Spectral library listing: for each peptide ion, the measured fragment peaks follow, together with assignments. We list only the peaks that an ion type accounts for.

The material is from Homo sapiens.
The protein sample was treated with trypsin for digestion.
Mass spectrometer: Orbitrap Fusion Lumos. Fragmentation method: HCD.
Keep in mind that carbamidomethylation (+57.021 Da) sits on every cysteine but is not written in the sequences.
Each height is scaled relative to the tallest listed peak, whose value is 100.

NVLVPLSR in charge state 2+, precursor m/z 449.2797
186.124, 100 <a2>
175.119, 61 <y1>
684.440, 49 <y6>
472.288, 46 <y4>
214.119, 38 <b2>
571.357, 23 <y5>
327.203, 13 <b3>
158.092, 11 <y1-17>
112.087, 11 <imm R-17>
455.262, 10 <y4-17>
Certainty: 0.95

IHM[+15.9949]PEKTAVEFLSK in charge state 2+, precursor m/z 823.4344
251.150, 100 <b2>
334.188, 47 <b3-64>
234.145, 43 <y2>
398.186, 30 <b3>
1248.687, 24 <y11>
147.113, 14 <y1>
223.155, 14 <a2>
347.229, 11 <y3>
894.494, 11 <y8>
623.341, 10 <y5>
216.134, 10 <y2-18>
355.198, 10 <internal PEK>
285.102, 10 <internal HM[+15.9949]>
227.103, 8 <internal PE>
626.351, 8 <internal PEKTAV>
494.299, 8 <y4>
1022.583, 7 <y9>
199.108, 7 <internal PE-28>
722.408, 6 <y6>
1332.725, 5 <y12-64 M+1>
1331.725, 5 <y12-64>
229.118, 5 <internal VE>
791.438, 4 <precursor-64^2>
240.134, 4 <internal EK-18>
380.175, 4 <b3-18>
143.118, 4 <internal AV-28>
171.113, 4 <internal AV>
258.145, 4 <internal EK>
201.123, 4 <internal LS>
300.155, 4 <internal AVE>
1088.580, 4 <b10-64>
624.848, 4 <y11^2>
Certainty: 0.99

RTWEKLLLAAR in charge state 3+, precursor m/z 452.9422
430.277, 100 <y4>
543.361, 89 <y5>
175.119, 71 <y1>
573.278, 49 <b4>
317.193, 49 <y3>
701.373, 48 <b5>
656.444, 30 <y6>
407.732, 26 <b6^2>
398.727, 21 <b6-18^2>
158.092, 19 <y1-17>
229.129, 17 <y2-17>
545.282, 17 <a4>
444.234, 14 <b3>
300.167, 13 <y3-17>
246.156, 10 <y2>
814.457, 9 <b6>
157.108, 8 <y1-18>
241.130, 7 <b2-17>
159.092, 7 <imm W>
Certainty: 0.99

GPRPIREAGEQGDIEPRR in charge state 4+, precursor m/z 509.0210
682.339, 100 <b13^2>
214.640, 93 <y3^2>
335.703, 75 <y5^2>
175.119, 73 <y1>
411.246, 33 <y3-17>
532.285, 22 <b10^2>
428.273, 17 <y3>
574.967, 17 <y15^3>
803.401, 16 <b15^2>
311.183, 14 <b3>
206.127, 14 <y3-17^2>
614.304, 12 <y11^2>
254.161, 11 <internal PR>
660.391, 9 <b6-17>
158.092, 9 <y1-17>
467.764, 9 <b9^2>
673.827, 8 <b13-17^2>
738.881, 8 <b14^2>
477.246, 8 <y8-17^2>
187.071, 7 <internal GE>
678.827, 7 <y12^2>
485.755, 7 <y8^2>
Certainty: 0.99